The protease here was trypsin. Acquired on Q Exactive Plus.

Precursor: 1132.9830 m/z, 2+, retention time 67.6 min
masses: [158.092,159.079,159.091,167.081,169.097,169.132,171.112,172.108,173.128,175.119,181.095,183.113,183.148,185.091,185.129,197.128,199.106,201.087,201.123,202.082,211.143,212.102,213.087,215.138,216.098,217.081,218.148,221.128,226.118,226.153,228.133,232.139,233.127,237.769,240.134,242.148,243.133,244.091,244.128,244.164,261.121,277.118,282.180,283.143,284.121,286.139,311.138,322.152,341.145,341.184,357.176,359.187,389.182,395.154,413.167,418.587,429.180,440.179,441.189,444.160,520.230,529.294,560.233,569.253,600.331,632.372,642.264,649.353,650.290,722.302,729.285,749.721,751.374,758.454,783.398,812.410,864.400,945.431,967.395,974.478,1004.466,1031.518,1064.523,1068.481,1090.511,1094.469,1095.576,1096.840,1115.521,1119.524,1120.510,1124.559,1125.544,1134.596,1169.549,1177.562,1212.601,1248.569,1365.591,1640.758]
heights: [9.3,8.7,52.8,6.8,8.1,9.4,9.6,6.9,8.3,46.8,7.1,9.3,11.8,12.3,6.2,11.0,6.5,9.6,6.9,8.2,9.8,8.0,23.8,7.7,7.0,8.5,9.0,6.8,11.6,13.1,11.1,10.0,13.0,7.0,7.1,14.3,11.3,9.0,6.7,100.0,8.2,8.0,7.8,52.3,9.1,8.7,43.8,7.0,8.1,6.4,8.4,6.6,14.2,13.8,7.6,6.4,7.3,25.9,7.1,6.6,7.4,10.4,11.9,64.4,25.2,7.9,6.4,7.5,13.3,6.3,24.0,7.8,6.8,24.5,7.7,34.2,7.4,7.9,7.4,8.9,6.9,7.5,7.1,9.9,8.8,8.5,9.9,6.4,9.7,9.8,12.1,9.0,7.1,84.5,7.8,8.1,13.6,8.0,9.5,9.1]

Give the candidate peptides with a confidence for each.
1) YFEWYNNEFC(cam)PDAGIDPK - almost certain

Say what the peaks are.
159.091: W immonium
226.153: y2-18
242.148: int. AGI
244.091: int. DAG
244.164: y2
283.143: a2
284.121: int. PDA
286.139: int. GID
311.138: b2
341.145: int. PDAG
341.184: y3-18
357.176: int. DAGI
359.187: y3
440.179: b3
529.294: y5
569.253: int. PDAGID
600.331: y6
812.410: y8